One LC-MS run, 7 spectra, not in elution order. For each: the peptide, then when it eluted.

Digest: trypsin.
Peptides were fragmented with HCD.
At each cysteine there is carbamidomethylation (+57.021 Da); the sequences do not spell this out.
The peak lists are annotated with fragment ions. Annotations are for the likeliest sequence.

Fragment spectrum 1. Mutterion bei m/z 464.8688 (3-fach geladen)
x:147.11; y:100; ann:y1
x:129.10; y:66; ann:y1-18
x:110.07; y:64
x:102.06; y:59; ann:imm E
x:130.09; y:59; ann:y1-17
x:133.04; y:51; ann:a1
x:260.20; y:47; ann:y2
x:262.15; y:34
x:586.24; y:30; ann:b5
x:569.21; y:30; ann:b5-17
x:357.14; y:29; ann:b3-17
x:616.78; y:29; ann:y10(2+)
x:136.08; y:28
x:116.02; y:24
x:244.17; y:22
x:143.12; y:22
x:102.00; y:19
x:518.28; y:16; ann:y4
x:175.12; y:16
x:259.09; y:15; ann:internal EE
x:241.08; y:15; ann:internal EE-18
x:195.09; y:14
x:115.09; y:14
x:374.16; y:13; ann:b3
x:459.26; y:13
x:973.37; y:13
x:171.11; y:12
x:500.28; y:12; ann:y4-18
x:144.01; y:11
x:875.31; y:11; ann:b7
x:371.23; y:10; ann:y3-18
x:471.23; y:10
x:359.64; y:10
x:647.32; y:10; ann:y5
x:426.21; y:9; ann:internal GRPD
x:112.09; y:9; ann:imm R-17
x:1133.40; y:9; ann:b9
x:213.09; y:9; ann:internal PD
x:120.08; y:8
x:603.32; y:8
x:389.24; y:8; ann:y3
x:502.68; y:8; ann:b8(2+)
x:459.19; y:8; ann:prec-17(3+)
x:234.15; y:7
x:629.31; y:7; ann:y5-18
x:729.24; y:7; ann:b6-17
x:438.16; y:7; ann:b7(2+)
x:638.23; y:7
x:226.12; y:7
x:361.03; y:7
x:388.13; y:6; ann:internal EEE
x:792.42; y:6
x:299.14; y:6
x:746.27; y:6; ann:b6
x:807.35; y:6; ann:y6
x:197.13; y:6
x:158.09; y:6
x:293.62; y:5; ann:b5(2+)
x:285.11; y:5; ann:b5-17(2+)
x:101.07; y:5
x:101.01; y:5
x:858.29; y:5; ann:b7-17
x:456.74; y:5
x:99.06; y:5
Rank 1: CGRPDCEEEIK
Estimated confidence: 0.99
Elution time: 11.6 minutes

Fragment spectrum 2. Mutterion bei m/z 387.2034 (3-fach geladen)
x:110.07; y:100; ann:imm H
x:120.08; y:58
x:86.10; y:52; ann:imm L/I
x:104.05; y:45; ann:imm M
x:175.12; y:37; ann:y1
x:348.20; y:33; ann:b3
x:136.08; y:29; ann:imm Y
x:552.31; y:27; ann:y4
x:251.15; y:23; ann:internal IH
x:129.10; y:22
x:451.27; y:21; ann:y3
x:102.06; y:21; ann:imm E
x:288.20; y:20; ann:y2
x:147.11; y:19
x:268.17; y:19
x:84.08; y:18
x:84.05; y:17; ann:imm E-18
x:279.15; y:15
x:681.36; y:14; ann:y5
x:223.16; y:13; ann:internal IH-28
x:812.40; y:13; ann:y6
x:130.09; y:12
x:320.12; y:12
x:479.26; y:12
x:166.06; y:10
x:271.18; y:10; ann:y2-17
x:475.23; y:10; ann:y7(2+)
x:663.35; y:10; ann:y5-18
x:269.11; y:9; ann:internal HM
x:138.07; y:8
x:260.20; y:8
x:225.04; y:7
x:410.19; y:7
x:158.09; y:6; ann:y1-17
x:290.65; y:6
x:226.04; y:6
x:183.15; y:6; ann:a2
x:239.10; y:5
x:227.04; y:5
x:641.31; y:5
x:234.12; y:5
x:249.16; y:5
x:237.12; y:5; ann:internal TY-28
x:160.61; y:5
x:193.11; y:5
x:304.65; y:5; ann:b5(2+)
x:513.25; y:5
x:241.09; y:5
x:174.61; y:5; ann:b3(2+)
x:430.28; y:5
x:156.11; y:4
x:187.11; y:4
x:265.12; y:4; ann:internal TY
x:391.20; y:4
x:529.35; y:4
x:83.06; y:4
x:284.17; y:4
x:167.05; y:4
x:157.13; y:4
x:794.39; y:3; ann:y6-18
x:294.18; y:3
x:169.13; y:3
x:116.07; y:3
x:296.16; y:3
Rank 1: PIHMETYIR
Estimated confidence: 0.99
Elution time: 30.3 minutes

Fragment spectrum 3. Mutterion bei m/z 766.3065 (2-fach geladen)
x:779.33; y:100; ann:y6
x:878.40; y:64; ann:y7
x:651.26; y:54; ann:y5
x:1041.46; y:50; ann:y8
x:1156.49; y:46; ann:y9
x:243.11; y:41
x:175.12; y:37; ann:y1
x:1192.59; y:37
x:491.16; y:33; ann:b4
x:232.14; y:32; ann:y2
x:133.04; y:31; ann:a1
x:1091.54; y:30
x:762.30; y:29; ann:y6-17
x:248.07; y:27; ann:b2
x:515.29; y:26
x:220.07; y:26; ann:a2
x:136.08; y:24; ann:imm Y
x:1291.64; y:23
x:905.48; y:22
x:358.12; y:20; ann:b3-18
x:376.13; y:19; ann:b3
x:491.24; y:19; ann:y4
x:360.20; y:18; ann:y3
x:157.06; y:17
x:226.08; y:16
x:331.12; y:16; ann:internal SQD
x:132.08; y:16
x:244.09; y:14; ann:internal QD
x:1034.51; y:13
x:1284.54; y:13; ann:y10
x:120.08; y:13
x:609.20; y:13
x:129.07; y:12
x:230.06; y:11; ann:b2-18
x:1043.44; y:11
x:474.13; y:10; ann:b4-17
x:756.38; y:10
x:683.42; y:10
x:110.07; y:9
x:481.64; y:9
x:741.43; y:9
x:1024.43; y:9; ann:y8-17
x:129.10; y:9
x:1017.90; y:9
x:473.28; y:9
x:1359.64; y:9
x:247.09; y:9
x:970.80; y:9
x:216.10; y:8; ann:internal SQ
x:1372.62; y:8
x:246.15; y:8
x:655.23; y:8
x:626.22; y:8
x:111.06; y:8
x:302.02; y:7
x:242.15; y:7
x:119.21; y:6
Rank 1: CSQDYVQCMQGR
Estimated confidence: 0.99
Elution time: 25.9 minutes

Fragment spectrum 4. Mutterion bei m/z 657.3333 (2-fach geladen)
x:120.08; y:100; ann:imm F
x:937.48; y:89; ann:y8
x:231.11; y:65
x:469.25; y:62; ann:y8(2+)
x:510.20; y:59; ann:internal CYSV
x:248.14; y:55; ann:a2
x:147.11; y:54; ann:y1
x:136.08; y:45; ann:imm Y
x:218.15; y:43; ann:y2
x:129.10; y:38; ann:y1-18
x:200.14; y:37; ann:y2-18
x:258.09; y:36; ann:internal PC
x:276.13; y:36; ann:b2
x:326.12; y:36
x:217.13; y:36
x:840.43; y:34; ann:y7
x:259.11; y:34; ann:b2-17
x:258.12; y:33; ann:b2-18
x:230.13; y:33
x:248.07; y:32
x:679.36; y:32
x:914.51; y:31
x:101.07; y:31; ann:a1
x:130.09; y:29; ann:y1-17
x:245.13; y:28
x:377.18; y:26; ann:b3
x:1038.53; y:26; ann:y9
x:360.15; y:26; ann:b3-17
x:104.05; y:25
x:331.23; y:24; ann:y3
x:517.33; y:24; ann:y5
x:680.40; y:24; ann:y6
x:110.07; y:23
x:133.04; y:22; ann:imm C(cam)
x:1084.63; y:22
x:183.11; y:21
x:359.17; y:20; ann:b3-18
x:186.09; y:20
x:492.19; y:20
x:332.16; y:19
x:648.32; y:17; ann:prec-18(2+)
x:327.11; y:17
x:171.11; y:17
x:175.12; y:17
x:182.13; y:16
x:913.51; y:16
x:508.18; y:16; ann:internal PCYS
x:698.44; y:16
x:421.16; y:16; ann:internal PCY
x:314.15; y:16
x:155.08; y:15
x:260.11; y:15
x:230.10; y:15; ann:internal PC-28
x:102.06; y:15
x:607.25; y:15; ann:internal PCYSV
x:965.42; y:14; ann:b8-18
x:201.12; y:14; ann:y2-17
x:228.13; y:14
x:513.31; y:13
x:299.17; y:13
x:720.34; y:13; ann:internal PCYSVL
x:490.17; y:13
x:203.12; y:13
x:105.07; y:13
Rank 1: QFTPCYSVLAK
Estimated confidence: 0.99
Elution time: 41.7 minutes

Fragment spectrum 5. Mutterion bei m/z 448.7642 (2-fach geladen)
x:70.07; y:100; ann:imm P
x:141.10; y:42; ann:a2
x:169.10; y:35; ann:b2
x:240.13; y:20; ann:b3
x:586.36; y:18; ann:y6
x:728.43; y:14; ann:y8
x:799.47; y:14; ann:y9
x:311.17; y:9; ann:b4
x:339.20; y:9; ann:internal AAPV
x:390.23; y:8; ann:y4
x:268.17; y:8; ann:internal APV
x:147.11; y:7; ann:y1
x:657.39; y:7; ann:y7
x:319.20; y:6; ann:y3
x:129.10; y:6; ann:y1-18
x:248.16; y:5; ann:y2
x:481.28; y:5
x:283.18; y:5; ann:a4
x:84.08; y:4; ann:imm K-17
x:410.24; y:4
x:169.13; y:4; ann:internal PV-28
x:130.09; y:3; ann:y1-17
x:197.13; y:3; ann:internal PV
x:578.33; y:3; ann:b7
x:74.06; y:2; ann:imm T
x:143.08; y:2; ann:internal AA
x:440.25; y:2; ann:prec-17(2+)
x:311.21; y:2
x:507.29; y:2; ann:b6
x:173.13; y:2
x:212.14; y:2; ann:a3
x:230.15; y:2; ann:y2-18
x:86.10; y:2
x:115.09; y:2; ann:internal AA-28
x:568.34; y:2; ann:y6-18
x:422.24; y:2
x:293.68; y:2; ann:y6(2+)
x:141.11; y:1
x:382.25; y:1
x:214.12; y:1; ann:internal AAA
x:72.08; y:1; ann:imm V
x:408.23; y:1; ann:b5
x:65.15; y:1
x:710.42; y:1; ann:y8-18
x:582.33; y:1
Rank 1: PAAAPVAATK
Estimated confidence: 0.99
Elution time: 9.4 minutes

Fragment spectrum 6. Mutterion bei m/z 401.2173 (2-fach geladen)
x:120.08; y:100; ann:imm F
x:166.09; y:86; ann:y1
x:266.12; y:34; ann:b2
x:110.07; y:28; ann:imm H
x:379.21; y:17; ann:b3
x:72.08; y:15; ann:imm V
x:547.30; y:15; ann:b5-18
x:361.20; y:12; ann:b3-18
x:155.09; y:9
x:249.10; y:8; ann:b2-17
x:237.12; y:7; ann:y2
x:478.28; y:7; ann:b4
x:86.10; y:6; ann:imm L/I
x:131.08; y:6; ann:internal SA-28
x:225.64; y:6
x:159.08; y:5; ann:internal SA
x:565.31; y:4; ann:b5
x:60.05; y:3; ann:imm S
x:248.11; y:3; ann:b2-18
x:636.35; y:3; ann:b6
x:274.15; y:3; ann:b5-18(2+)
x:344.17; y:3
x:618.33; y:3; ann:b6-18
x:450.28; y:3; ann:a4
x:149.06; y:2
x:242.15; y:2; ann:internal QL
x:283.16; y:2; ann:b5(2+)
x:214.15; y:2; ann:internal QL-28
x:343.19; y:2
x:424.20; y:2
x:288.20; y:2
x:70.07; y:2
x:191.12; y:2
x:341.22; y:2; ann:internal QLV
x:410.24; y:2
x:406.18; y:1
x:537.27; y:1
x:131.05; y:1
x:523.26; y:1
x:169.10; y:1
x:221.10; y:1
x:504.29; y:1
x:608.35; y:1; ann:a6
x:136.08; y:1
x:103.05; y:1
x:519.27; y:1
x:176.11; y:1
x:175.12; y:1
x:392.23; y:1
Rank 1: HQLVSAF
Estimated confidence: 0.95
Elution time: 31.2 minutes

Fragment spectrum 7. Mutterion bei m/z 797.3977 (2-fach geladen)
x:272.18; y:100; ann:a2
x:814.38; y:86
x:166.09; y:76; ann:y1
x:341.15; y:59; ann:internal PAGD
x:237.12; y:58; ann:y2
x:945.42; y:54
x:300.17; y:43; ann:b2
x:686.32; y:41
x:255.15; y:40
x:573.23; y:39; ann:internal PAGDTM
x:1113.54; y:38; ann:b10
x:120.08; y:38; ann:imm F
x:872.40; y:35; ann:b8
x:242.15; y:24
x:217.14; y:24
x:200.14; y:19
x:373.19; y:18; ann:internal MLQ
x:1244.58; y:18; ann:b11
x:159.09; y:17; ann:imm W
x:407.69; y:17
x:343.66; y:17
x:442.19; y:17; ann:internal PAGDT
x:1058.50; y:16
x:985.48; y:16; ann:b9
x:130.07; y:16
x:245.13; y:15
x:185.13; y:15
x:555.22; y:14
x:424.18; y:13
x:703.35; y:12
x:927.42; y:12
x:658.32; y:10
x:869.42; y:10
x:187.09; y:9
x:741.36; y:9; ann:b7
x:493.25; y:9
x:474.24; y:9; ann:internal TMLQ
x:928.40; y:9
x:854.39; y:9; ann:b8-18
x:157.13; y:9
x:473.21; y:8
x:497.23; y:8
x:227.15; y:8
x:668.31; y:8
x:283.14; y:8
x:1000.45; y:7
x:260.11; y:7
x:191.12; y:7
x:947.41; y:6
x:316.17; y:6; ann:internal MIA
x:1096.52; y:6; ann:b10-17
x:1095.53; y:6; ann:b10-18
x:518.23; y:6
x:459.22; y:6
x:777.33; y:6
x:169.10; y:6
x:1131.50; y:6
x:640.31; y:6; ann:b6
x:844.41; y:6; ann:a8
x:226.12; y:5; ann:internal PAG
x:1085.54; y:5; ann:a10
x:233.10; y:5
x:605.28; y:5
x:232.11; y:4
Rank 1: WLPAGDTMLQMIAF
Estimated confidence: 0.99
Elution time: 97.0 minutes